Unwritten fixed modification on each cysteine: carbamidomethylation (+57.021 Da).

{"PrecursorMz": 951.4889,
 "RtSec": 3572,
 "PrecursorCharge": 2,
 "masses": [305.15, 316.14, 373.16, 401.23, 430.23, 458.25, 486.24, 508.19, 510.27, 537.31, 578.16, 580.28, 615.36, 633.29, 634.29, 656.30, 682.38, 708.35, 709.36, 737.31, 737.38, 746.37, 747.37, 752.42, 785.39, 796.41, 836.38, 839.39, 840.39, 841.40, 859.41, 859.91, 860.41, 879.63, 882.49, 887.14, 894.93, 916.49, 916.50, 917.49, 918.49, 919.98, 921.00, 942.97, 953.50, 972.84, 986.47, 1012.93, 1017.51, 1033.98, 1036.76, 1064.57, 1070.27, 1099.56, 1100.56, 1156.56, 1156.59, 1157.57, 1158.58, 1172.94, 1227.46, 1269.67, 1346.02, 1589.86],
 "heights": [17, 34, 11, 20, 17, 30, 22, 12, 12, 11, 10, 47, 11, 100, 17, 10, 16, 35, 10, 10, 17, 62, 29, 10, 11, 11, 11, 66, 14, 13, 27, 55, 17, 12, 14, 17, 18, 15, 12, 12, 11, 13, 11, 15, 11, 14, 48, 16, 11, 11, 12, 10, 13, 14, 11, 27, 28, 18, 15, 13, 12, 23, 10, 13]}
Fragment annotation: 305.15: y3; 580.28: y6; 708.35: y7; 839.39: y8; 986.47: y9; 1099.56: y10; 1156.59: y11; 1269.67: y12; 737.38: y14^2+; 859.91: y16^2+; 894.93: y17^2+; 316.14: b3; 486.24: b5; 633.29: b6; 746.37: b7; 916.49: b9; 615.36: b6-18; 785.39: b8-18; 401.23: a4; 458.25: a5; 634.29: b6 13C; 709.36: y7 13C; 747.37: b7 13C; 840.39: y8 13C; 1100.56: y10 13C; 1157.57: y11 13C
Leading candidate: LAMLGM(ox)LGLFMQGFATGK (confidence 95%); or LAM(ox)LGMLGLFMQGFATGK (confidence 5%)
Too few site-determining ions to place the modification firmly.
Molecular formula: C86H140N20O22S3 | Theoretical neutral mass: 1900.9613 Da | Precursor error: +1.0 ppm | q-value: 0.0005 | Residues whose order the peaks leave open: G13-A15, T16-K18

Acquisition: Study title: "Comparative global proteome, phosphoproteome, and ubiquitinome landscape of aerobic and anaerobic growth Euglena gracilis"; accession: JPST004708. Sample from Euglena gracilis. Protein cleavage by trypsin. MS2 resolution: low (0.5 m/z tolerance).